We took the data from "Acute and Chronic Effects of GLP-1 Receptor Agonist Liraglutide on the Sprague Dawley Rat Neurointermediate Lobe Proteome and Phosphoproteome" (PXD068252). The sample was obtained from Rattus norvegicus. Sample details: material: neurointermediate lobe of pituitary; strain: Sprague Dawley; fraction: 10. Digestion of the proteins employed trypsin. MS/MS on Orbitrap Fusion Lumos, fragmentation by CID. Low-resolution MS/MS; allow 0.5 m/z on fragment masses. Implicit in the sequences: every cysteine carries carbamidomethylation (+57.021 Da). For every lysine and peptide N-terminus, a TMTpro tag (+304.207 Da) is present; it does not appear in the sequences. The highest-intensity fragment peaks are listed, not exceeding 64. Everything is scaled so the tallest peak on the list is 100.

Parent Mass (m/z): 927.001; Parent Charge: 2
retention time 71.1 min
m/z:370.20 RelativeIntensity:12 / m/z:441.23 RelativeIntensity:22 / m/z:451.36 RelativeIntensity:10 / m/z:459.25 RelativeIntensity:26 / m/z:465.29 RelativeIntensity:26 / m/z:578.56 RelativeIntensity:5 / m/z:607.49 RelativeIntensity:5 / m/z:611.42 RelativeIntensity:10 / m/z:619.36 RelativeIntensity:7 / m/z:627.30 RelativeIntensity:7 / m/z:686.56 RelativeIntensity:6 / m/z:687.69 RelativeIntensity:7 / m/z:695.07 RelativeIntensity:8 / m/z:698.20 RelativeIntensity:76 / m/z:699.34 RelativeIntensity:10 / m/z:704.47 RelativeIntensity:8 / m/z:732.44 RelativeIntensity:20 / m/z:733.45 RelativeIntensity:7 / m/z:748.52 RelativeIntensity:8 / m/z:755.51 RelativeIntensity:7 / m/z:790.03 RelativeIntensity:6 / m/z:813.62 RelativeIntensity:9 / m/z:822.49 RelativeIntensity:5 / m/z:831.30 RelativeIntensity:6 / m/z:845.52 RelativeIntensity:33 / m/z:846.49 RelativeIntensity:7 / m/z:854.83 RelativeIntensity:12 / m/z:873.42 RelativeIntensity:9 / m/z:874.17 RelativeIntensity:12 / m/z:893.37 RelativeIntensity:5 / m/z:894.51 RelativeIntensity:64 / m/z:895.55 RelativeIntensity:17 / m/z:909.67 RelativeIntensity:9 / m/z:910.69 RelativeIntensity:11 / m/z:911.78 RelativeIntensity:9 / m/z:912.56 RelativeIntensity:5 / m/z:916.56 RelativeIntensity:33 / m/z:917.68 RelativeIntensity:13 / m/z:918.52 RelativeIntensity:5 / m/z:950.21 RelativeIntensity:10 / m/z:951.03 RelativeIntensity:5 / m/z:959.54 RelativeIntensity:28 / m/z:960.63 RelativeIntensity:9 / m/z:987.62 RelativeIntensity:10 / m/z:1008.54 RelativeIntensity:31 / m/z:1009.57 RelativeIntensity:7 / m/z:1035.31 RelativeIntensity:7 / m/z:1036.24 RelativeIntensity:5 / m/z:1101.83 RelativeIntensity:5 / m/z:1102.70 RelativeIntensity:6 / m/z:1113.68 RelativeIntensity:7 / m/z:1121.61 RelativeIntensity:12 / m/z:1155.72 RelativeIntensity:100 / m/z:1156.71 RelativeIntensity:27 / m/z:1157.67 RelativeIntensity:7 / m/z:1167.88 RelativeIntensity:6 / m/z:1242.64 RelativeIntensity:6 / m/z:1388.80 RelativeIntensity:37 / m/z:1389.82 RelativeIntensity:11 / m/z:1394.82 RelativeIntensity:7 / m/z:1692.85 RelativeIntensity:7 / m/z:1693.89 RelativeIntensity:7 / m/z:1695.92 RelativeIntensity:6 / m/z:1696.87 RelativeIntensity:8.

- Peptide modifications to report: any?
  No, there is none to report.

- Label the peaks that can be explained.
  451.36 [y1+ +K], 611.42 [y2+ +C], 894.51 [y5+ +PGE], 1008.54 [y6+ +N], 1121.61 [y7+ +I], 1388.80 [y10+ +PGI], 695.07 [y10++], 465.29 [b1+ +C], 619.36 [b3+ +PG], 732.44 [b4+ +I], 845.52 [b5+ +I], 959.54 [b6+ +N], 1113.68 [b8+ +PG], 1242.64 [b9+ +E], 704.47 [a4+], 733.45 [b4+ isotope], 846.49 [b5+ isotope], 895.55 [y5+ isotope], 960.63 [b6+ isotope], 1009.57 [y6+ isotope], 1389.82 [y10+ isotope]

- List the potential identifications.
  CPGIINPGECK
Assignment confidence: very strong

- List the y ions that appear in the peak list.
  y1, y2, y5, y6, y7 and y10.

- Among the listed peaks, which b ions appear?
  b1, b3, b4, b5, b6, b8 and b9.